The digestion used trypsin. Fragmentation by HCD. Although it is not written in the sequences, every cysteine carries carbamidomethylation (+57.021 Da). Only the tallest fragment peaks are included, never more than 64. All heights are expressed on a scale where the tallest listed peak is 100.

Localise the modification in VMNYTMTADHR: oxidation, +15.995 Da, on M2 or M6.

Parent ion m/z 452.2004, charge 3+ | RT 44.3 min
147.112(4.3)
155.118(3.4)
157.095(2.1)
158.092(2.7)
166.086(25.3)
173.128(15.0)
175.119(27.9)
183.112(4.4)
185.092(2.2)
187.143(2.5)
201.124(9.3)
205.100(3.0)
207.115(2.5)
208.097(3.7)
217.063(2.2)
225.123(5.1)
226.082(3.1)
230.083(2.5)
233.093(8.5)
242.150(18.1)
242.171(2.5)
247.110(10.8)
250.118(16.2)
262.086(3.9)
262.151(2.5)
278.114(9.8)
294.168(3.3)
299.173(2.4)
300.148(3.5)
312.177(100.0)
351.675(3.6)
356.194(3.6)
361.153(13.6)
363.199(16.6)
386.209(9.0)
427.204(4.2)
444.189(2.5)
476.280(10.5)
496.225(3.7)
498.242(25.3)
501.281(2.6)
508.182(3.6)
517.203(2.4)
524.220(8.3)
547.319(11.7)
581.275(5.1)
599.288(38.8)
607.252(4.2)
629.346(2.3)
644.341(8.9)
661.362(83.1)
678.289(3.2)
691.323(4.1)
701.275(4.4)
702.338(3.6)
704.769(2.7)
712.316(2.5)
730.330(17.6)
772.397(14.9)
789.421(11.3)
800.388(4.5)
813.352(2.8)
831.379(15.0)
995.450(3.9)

Assigned site M2: VM(ox)NYTMTADHR. The ions b(3) at 361.153, y(6) at 730.330 and y(7) at 831.379 fit M2 and not M6.

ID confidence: firm
Peak assignments: {"175.12": "y(1) +R", "312.18": "y(2) +H", "427.20": "y(3) +D", "498.24": "y(4) +A", "599.29": "y(5) +T", "300.15": "y(5)^2", "730.33": "y(6) +M", "831.38": "y(7) +T", "247.11": "b(2) +VM(ox)", "361.15": "b(3) +N", "524.22": "b(4) +Y", "158.09": "y(1)-NH3", "294.17": "y(2)-H2O", "205.10": "y(3)-H2O^2", "581.28": "y(5)-H2O", "712.32": "y(6)-H2O", "183.11": "b(2)-CH4SO", "607.25": "b(5)-H2O", "496.23": "a(4)", "233.09": "internal TM", "250.12": "internal NY-CO", "262.09": "internal M(ox)N", "278.11": "internal NY"}